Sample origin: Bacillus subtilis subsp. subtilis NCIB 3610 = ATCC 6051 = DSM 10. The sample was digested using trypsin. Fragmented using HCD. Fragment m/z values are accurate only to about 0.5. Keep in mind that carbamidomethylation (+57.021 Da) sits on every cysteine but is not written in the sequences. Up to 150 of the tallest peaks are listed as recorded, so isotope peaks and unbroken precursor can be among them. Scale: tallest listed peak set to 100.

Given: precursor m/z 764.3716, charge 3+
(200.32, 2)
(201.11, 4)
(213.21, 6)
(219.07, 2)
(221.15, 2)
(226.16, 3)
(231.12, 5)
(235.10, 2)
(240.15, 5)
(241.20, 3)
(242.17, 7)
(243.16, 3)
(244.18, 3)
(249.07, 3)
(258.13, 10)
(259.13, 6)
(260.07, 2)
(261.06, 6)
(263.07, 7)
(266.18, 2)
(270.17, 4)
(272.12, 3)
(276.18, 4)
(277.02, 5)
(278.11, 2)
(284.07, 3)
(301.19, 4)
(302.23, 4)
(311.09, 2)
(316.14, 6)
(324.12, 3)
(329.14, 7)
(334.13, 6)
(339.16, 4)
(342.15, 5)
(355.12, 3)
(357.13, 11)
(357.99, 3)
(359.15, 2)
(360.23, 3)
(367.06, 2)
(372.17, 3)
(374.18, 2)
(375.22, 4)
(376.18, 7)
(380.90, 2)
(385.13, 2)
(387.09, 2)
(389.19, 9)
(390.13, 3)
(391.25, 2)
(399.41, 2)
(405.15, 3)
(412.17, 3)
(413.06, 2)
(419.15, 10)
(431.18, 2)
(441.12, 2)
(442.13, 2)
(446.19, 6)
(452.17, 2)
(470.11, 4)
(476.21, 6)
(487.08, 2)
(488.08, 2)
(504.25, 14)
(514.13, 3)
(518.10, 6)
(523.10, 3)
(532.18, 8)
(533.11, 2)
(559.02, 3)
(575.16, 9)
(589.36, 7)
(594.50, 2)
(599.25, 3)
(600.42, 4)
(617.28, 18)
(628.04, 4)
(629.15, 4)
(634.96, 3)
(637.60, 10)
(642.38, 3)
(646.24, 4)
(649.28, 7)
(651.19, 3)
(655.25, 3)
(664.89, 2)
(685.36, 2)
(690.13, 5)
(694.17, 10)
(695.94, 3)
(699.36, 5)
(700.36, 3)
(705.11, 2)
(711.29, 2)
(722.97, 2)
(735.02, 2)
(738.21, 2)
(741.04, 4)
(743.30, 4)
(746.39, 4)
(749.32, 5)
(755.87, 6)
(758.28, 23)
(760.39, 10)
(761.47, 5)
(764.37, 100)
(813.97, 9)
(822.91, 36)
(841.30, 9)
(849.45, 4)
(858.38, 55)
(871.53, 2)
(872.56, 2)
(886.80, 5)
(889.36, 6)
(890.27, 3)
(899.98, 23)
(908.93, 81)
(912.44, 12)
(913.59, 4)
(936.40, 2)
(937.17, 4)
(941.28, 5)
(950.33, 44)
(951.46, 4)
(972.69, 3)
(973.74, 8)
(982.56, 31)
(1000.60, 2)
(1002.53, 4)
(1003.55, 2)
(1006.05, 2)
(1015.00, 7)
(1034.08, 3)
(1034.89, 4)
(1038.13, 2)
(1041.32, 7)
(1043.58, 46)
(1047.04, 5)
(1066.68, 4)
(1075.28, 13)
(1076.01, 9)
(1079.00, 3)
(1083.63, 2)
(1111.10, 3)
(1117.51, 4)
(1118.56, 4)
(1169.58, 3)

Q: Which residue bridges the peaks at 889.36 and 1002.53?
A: Spacing 113.17 -> leucine or isoleucine (L/I), residue mass 113.08.

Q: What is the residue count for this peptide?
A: Length: 20 residues.

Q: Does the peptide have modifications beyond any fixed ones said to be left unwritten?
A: Yes (oxidation on M5).

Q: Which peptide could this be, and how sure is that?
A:
- AAGEM(+15.99)TAEQLRDIENQEITR (99%)

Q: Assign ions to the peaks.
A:
258.13,y2-H2O
276.18,y2
329.14,b4
389.19,y3
390.13,y3 13C
476.21,b5
637.60,y10^2
694.17,y11^2
760.39,y6
761.47,y6 13C
822.91,y13^2
858.38,y14^2
889.36,y7
890.27,y7 13C
908.93,y15^2
1002.53,y8
1003.55,y8 13C
1075.28,y18^2
1117.51,y9

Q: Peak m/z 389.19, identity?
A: The annotation at m/z 389.19 is y3, which stands for the last 3 residues (ITR), charge 1+.

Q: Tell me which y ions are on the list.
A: y2, y3, y6, y7, y8, y9, y10, y11, y13, y14, y15 and y18.

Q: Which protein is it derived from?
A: Uncharacterized protein YxjH (yxjH, P42319), residues 42 to 61.